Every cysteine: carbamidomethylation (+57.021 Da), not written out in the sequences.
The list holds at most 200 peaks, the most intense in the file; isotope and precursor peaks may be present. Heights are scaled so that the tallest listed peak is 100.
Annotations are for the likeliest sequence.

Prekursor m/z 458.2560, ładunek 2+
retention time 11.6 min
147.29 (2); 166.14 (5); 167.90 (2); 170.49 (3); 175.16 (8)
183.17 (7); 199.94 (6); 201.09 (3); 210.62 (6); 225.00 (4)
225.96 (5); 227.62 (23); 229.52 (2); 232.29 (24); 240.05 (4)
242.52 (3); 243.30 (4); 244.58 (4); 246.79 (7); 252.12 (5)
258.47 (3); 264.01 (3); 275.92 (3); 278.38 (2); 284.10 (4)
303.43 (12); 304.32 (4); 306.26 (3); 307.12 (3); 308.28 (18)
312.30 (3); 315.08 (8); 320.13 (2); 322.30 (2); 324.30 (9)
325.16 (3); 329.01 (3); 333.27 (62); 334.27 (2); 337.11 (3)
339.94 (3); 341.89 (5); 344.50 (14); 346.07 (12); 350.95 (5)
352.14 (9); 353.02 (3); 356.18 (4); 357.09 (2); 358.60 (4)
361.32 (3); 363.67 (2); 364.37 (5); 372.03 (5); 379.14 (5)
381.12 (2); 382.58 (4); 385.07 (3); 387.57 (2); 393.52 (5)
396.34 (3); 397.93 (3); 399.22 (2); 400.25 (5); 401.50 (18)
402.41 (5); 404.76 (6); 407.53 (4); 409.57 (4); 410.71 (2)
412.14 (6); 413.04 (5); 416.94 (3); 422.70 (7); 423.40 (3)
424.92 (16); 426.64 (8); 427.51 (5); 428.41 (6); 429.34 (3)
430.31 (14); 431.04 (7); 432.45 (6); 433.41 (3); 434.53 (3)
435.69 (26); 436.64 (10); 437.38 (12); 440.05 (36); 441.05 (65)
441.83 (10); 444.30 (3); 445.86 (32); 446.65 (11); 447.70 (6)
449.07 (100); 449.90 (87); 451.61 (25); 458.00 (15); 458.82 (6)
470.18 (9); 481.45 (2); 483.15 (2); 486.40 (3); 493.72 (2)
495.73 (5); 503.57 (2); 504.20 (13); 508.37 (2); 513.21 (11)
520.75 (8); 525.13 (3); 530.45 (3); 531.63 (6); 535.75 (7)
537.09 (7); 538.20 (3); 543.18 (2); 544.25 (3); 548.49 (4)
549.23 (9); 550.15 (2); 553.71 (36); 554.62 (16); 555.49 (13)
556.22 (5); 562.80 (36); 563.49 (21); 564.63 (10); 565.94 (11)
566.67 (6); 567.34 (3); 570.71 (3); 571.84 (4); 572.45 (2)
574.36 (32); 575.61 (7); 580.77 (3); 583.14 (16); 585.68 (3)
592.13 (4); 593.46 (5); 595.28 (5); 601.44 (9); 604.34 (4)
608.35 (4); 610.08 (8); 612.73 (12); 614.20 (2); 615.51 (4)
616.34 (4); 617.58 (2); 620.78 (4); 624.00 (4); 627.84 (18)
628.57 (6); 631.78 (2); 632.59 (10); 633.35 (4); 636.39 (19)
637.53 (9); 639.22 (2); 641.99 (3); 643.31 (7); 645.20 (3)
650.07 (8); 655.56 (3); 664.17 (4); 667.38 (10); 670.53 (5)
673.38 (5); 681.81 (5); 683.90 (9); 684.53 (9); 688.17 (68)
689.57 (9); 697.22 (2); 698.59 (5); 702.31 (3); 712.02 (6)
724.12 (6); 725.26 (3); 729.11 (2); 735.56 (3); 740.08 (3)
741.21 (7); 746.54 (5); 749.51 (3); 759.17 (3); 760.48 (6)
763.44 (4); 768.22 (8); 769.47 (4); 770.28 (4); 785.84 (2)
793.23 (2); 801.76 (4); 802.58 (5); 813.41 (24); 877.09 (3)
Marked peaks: 449.07 = precursor-H2O++, 688.17 = y6+, 333.27 = y3+, 445.86 = y4+, 574.36 = y5+, 232.29 = y2+, 583.14 = b5+, 667.38 = b6-NH3+, 470.18 = b4+, 315.08 = y3-H2O+
Peptide matches:
* LNNQITGR (99%)
PTMs: none
Elemental formula: C37H66N14O13
Theoretical neutral mass: 914.4934 Da
Precursor error: +4.4 ppm
Matched intensity: 21%
Cleavages seen: 5 of 7
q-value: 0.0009
From protein: Phosphoribosylaminoimidazole-succinocarboxamide synthase (purC, A0A2T5IIL1)
Residues: 49-56
Organism: Trichococcus patagoniensis
Stretches of unproven order: L1-N2, G7-R8

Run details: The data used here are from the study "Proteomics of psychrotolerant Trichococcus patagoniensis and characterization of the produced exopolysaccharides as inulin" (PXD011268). The origin of the sample is Trichococcus patagoniensis. Sample details: strain: DSM 18806T; material: cells; treatment: growth at 30 °C; extract: French press lysate, in-gel tryptic digest; fraction: gel slice d. Protease used: trypsin. Mass spectrometer LTQ Orbitrap, fragmentation CID. Fragment tolerance: 0.5 m/z.